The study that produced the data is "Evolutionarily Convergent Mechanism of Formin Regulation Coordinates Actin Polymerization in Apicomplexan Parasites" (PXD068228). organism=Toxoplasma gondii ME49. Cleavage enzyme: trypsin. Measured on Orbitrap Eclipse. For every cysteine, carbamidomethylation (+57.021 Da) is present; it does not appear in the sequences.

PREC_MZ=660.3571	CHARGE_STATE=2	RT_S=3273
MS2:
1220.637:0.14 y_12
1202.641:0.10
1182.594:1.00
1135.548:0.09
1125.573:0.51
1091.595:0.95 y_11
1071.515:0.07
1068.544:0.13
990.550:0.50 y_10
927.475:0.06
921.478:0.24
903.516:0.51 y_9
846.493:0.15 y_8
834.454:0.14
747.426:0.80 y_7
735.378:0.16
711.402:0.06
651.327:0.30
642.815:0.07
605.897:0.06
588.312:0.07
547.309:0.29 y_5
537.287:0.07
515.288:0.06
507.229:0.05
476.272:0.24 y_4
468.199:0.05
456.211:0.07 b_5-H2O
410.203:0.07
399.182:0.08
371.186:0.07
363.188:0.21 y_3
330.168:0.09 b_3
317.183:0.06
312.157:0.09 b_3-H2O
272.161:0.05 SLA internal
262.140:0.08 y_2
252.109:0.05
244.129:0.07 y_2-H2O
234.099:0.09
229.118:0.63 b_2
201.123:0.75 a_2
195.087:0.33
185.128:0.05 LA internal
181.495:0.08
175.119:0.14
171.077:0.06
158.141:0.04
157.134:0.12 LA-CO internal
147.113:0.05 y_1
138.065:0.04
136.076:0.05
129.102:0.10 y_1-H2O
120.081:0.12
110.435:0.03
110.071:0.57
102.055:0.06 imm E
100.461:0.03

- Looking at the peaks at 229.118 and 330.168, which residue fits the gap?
  Gap 101.050: threonine (T), residue mass 101.048.

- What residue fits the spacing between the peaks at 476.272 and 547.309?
  A difference of 71.037 is observed; it matches alanine (A), residue mass 71.037.

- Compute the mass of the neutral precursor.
  1318.700 Da; that is (m/z − 1.00728) times 2.

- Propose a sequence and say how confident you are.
  * VETSGVSLALTDK (99%)

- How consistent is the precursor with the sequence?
  Taking 660.3563 as the calculated m/z, the error equals +1.2 ppm.

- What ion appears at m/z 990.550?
  The identity of the m/z 990.550 peak is y_10: the last 10 residues (SGVSLALTDK), charge 1+.

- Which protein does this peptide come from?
  Cysteine repeat modular protein B (TGRH88_015880, A0A7J6KC99), residues 4714 to 4726.

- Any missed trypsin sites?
  Zero.